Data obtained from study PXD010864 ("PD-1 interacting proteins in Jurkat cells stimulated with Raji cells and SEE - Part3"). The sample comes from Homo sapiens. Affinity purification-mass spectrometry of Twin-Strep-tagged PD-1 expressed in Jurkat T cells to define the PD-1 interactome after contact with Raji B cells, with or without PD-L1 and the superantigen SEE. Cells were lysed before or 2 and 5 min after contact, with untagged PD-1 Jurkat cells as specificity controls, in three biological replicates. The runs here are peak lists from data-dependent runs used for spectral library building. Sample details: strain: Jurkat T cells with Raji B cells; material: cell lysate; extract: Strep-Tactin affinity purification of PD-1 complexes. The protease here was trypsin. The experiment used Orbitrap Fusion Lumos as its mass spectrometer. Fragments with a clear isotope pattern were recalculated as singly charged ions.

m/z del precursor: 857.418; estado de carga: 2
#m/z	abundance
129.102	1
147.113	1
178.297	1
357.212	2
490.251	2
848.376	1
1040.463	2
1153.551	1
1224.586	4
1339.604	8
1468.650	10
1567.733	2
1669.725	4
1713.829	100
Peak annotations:
147.113 y(1) +K
490.251 y(4) +DEV
1224.586 b(12)
1339.604 b(13) +D
1468.650 b(14) +E
1567.733 b(15) +V
129.102 y(1)-H2O
357.212 y(3)-H2O
1713.829 precursor
Candidates:
1) (cam)-EALLSSAVDHGSDEVK, probability 15%
2) EALLSSAVDH(cam)GSDEVK, probability 15%
Positional isomers that this scan does not fully resolve.
Observed mass: 1712.821 Da